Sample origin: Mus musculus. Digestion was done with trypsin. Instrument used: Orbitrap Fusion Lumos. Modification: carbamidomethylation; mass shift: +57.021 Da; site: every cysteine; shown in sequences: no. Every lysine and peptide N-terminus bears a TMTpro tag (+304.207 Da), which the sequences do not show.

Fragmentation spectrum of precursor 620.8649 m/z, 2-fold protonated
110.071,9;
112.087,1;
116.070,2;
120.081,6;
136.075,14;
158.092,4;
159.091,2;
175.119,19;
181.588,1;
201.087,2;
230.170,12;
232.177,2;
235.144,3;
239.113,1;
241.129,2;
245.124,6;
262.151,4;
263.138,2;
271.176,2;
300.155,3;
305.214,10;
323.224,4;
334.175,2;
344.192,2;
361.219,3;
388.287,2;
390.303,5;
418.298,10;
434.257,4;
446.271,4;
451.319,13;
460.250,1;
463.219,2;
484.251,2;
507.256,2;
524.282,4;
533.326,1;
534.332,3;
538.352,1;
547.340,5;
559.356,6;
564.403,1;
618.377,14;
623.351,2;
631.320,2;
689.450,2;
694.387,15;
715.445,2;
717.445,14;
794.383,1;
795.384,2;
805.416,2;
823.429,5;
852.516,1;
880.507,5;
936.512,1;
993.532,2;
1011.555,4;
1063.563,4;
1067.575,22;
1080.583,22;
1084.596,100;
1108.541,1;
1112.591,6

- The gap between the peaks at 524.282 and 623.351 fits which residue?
  The gap comes to 99.069. The residue that fits is valine (V), residue mass 99.068.

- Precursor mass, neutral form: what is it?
  With 1.00728 as the proton mass, (m/z − 1.00728) × 2 = 1239.715 Da.

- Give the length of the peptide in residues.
  Residue count: 8.

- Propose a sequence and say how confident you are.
  IEAVYVSR
Confidence: confident

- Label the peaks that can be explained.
  y1 at 175.119, y6 at 694.387, imm. Y at 136.075, b3 at 618.377, b4 at 717.445, b1 at 418.298, tag ion at 305.214, y2-NH3 at 245.124, a1 at 390.303, b2 at 547.340, y7 at 823.429, b5 at 880.507, y1-NH3 at 158.092, y4 at 524.282, y2 at 262.151, int. EAV at 300.155, y3 at 361.219, int. EAVY at 463.219, int. AVY at 334.175, y3-NH3 at 344.192, a4 at 689.450, y5 at 623.351, y7-H2O at 805.416, y4-NH3 at 507.256, imm. R-NH3 at 112.087, a5 at 852.516

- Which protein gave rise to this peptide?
  RNA-binding protein 15 (Rbm15, Q0VBL3), residues 246 to 253.